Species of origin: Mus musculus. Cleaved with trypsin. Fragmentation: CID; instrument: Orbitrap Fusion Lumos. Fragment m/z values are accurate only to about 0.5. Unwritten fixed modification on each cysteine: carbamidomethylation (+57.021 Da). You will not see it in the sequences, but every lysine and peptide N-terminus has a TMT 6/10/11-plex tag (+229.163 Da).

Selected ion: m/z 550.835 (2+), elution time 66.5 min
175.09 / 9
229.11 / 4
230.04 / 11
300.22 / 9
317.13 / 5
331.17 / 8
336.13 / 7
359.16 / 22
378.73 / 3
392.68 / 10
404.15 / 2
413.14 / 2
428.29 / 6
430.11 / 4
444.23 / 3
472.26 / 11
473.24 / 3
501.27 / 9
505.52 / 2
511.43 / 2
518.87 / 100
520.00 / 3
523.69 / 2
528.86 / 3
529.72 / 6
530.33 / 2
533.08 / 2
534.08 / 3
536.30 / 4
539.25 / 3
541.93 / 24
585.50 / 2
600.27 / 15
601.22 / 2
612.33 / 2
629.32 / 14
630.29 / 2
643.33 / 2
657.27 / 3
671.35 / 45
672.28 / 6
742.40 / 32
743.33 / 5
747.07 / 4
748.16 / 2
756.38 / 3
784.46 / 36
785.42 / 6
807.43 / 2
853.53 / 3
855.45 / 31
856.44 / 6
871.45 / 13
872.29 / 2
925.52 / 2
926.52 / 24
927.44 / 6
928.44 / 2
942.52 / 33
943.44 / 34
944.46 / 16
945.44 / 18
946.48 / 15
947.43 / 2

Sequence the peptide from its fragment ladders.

Neutral mass 1099.655 Da (precursor m/z 550.835, 2+).

y series, C-terminal residue first, counted from water plus a proton (19.018):
y1 175.09: +156.07 = R
y3 317.13: +142.04 = maybe A + A
y5 501.27: +184.14 = a gap (could be A + L/I, or P + S, in either order)
y6 629.32: +128.05 = Q
y7 742.40: +113.08 = L/I
Taking the last y ion from MH+ leaves 358.26 = E with the terminal +229.16

Start at 1.007 (a proton) and follow the b series from the N-terminus:
b1 359.16: +358.15 = E with the terminal +229.16
b2 472.26: +113.10 = L/I
b3 600.27: +128.01 = Q
b4 671.35: +71.08 = A
b5 784.46: +113.11 = L/I
b6 855.45: +70.99 = A
b7 926.52: +71.07 = A
Whole peptide (MH+, less water) minus the last b ion: 156.13 = R

Match = EIQAIAAR, mass (calc.) = 1099.655 Da. The steps do not tell L from I, so the letters chosen there are not shown by the ladders.

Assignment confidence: 99%
Peaks accounted for: 175.09 is y1, 229.11 is y2-NH3, 300.22 is y3-NH3, 317.13 is y3, 331.17 is a1, 359.16 is b1, 444.23 is a2, 472.26 is b2, 473.24 is b2 isotope, 501.27 is y5, 541.93 is precursor-H2O^2+, 600.27 is b3, 601.22 is b3 isotope, 612.33 is y6-NH3, 629.32 is y6, 630.29 is y6 isotope, 671.35 is b4, 672.28 is b4 isotope, 742.40 is y7, 743.33 is y7 isotope, 784.46 is b5, 785.42 is b5 isotope, 855.45 is b6, 856.44 is b6 isotope, 926.52 is b7, 927.44 is b7 isotope